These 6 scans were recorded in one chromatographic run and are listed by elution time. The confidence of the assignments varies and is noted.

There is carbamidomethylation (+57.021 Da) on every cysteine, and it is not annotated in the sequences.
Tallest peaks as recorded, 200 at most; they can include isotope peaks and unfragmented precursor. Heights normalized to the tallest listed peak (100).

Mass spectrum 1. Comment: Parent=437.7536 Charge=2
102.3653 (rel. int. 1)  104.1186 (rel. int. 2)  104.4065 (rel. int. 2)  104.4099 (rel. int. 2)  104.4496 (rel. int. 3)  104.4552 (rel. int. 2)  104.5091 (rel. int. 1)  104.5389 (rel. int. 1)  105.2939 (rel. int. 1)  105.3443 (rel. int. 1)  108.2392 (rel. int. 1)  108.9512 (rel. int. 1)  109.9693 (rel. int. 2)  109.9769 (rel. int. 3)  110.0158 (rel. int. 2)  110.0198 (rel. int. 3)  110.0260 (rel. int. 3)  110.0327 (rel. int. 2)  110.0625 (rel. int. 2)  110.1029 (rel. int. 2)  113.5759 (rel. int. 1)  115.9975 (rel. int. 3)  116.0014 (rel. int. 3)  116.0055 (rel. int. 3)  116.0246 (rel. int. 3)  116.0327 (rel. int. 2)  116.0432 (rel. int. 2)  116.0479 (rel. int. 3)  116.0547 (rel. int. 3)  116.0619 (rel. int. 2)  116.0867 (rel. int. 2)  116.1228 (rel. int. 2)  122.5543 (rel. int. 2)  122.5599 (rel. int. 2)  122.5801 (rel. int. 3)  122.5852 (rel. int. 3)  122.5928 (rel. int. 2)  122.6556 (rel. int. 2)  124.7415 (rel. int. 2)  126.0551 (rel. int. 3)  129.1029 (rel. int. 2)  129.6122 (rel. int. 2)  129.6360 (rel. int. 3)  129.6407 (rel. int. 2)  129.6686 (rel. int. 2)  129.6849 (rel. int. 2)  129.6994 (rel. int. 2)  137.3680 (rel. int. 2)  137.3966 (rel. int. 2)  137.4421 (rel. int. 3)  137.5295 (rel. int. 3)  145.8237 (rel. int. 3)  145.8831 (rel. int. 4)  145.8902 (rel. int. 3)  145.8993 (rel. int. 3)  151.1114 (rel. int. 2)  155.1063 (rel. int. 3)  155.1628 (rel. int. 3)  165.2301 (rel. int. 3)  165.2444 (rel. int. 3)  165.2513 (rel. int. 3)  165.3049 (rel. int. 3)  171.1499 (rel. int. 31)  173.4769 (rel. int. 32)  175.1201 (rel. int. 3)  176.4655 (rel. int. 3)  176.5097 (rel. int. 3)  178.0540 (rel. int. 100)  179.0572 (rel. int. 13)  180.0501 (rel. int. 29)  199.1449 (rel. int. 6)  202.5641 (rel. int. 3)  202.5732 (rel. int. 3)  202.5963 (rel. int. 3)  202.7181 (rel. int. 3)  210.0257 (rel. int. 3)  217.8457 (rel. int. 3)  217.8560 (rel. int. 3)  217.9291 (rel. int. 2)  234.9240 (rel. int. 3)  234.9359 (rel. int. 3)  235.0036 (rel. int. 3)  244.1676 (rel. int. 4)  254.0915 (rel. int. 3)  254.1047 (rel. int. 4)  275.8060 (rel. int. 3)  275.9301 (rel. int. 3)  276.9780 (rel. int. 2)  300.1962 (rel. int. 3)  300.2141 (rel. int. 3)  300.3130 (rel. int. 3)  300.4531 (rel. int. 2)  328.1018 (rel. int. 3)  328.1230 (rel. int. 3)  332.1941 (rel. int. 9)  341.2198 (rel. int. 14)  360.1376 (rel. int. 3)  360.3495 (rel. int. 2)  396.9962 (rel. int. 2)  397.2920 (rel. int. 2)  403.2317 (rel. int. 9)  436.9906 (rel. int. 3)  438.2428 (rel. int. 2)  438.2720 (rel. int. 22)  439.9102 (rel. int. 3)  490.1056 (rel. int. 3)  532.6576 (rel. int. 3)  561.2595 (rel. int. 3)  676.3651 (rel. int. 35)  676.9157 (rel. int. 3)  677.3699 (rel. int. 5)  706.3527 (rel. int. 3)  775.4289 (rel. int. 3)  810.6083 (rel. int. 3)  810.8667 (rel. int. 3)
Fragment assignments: no ion series assigned
Likeliest peptide: not identified

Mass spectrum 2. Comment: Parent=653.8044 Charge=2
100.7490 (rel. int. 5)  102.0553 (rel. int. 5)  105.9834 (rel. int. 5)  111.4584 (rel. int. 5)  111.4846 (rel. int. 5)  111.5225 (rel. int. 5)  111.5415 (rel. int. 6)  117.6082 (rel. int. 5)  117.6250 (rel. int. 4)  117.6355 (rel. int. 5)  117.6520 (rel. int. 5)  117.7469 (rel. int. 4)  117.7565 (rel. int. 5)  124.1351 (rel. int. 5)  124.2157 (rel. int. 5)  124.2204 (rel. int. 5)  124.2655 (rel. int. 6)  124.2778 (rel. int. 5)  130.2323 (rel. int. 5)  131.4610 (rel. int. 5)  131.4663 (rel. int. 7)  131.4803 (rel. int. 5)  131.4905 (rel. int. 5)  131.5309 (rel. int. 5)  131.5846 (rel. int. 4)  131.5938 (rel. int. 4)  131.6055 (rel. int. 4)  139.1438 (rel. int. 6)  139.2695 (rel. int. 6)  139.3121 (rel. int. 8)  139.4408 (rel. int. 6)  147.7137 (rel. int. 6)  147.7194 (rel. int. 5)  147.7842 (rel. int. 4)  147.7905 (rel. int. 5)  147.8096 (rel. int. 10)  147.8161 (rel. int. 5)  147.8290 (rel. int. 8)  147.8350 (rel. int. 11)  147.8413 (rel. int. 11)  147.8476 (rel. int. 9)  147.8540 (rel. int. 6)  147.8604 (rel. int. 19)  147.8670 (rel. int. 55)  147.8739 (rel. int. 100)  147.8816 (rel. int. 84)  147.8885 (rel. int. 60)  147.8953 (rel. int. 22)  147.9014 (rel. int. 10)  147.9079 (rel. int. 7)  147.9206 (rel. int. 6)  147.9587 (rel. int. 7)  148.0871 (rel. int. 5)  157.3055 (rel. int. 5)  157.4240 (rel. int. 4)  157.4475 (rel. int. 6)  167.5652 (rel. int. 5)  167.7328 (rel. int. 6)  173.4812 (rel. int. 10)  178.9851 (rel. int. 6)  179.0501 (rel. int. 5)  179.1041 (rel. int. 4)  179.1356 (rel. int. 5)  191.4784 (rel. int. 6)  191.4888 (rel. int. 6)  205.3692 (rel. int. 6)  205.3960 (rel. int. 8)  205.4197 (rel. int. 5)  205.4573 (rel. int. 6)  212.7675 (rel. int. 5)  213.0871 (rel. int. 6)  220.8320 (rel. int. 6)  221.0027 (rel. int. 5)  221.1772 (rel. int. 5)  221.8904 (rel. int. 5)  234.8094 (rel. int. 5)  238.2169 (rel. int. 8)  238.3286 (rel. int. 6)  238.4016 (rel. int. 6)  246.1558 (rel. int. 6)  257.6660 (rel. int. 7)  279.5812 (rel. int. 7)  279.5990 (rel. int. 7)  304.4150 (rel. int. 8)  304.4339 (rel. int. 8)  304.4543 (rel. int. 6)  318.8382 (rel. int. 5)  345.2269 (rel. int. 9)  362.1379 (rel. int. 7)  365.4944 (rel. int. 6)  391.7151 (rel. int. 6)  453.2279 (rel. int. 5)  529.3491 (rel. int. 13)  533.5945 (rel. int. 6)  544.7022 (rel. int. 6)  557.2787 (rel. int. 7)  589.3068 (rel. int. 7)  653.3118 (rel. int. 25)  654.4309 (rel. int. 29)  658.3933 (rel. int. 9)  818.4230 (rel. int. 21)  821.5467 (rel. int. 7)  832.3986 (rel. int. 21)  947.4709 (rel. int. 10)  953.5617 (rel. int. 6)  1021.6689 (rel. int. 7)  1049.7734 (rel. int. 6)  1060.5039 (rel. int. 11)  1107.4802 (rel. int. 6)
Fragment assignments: 246.1558: y2, 345.2269: y3, 529.3491: y5, 658.3933: y6, 818.4230: y7, 947.4709: y8, 213.0871: b2-18, 102.0553: a1
Likeliest peptide: ETEECEALVAR
ID confidence: moderate

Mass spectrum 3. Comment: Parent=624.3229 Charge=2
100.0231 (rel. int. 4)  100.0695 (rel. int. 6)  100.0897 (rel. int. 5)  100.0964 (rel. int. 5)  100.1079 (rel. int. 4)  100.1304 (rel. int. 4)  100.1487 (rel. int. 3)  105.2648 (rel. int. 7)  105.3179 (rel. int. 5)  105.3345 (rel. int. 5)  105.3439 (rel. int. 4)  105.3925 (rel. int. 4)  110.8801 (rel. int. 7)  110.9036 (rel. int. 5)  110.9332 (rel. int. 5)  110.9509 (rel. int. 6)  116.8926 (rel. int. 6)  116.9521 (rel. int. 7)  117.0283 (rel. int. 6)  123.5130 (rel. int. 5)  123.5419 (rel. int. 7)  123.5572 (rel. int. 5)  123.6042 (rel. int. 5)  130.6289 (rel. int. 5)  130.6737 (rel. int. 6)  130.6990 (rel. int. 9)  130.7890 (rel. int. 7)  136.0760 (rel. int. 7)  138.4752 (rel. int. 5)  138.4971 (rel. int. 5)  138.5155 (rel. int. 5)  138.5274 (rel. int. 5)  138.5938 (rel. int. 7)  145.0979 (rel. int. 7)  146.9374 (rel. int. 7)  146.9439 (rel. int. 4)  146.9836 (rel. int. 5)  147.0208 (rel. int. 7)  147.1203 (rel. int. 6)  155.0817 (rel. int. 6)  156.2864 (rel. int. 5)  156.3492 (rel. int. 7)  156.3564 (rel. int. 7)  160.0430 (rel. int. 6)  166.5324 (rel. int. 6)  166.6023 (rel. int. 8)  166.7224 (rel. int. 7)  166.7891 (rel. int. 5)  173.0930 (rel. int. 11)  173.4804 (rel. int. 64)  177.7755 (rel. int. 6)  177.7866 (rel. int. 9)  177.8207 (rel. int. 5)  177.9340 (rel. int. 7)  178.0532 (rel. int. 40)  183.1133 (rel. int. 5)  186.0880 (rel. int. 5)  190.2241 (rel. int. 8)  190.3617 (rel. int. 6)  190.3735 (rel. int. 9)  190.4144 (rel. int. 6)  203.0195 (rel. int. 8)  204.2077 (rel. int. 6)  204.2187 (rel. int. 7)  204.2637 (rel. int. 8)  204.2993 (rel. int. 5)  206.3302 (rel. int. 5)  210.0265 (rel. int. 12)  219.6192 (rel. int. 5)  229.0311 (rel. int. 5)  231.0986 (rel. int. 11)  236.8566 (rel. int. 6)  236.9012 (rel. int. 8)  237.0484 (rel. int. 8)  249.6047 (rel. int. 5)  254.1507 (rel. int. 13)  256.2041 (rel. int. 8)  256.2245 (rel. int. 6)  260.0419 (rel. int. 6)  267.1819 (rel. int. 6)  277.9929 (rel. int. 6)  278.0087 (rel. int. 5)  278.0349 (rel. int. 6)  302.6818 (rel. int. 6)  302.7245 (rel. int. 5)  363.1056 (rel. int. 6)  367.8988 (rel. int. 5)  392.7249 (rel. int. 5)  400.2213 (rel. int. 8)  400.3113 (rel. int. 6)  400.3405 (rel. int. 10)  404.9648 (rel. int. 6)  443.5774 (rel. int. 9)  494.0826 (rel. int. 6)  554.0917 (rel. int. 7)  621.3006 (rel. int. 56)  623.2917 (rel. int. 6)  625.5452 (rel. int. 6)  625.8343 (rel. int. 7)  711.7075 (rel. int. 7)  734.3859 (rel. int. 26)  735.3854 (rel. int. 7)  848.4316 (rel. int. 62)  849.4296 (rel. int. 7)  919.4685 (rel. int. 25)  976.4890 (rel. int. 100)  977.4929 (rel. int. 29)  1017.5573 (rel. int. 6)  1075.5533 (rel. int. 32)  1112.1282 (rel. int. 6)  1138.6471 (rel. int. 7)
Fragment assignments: no ion series assigned
Likeliest peptide: no confident match

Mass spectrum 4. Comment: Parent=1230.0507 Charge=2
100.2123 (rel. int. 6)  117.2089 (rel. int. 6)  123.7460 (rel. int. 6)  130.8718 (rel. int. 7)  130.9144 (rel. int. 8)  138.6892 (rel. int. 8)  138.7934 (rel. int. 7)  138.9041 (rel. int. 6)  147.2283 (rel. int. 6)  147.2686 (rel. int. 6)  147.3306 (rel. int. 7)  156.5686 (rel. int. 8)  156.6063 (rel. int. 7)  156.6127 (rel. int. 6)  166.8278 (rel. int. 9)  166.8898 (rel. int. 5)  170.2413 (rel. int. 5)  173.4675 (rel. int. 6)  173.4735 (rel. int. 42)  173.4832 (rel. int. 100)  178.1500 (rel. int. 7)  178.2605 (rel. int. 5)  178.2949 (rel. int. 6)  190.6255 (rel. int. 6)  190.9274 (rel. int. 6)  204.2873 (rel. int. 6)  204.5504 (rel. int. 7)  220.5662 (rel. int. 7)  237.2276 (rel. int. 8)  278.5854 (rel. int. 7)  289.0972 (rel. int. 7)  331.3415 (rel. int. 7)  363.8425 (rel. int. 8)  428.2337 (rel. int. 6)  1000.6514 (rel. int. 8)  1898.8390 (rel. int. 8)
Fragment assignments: no ion series assigned
Likeliest peptide: unassigned

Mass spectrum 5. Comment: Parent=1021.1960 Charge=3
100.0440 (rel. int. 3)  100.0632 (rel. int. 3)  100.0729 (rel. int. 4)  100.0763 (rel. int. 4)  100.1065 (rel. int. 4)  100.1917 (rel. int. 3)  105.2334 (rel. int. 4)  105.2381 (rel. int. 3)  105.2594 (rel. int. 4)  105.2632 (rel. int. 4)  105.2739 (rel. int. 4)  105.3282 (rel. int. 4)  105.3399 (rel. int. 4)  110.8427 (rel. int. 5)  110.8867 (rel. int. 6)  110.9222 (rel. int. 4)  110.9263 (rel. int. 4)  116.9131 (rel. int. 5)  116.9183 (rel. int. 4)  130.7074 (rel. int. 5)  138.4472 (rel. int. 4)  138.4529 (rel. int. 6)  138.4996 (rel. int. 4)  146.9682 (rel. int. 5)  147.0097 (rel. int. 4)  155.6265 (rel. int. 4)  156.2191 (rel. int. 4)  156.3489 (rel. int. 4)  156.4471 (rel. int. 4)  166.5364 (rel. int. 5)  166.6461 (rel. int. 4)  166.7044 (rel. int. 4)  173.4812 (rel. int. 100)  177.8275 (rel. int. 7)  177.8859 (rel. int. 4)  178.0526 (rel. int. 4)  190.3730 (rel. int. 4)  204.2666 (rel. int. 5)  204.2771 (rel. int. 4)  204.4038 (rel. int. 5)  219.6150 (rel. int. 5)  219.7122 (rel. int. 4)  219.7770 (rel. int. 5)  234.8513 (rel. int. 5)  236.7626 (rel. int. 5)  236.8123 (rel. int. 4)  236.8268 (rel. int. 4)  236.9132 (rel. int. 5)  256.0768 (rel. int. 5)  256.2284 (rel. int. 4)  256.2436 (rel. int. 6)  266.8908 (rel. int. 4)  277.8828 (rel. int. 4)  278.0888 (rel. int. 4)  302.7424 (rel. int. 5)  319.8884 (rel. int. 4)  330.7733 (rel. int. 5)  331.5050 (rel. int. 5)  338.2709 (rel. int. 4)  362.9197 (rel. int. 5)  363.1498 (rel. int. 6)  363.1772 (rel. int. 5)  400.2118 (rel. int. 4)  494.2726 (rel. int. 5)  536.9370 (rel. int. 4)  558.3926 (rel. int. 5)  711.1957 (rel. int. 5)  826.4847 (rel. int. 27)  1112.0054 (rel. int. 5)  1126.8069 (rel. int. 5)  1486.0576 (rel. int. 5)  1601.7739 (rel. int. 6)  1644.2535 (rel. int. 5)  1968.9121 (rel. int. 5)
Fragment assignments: no ion series assigned
Likeliest peptide: unknown

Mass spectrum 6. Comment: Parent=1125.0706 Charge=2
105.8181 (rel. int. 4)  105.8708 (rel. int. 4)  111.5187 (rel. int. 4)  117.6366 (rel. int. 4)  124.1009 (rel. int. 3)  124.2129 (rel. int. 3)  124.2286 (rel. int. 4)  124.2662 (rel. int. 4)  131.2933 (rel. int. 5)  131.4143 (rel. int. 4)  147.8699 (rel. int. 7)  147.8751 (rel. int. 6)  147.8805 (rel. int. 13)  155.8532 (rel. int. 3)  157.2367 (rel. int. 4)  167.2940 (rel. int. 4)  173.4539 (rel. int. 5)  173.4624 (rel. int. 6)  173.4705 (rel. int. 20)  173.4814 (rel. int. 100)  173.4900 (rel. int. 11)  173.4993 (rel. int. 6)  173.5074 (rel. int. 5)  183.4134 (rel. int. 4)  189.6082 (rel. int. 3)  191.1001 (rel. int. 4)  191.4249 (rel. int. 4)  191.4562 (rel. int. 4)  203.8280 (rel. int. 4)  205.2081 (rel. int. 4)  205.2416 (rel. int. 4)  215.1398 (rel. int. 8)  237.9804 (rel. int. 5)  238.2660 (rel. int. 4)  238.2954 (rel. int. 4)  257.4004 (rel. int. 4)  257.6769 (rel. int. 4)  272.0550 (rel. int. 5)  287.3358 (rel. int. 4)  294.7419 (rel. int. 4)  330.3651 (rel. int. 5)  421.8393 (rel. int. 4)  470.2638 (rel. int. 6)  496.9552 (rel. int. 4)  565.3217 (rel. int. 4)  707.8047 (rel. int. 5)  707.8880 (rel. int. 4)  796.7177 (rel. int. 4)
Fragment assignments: 215.1398: y2, 470.2638: y5
Likeliest peptide: DYIETGLAAYEAALQVAPGTPV
ID confidence: low

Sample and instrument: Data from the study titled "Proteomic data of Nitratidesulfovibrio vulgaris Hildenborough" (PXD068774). The sample under study is from Nitratidesulfovibrio vulgaris str. Hildenborough. Conditions of this sample: strain: Hildenborough DSM 644; material: whole cell pellet; treatment: no sulfamethoxazole; dose: 0 µM; medium: hydrogen, acetate, sulfate; time: day 31, late stationary phase; extract: tryptic digest of crude extract. The proteins underwent trypsin digestion. Precursors were fragmented using HCD; instrument: Orbitrap Fusion.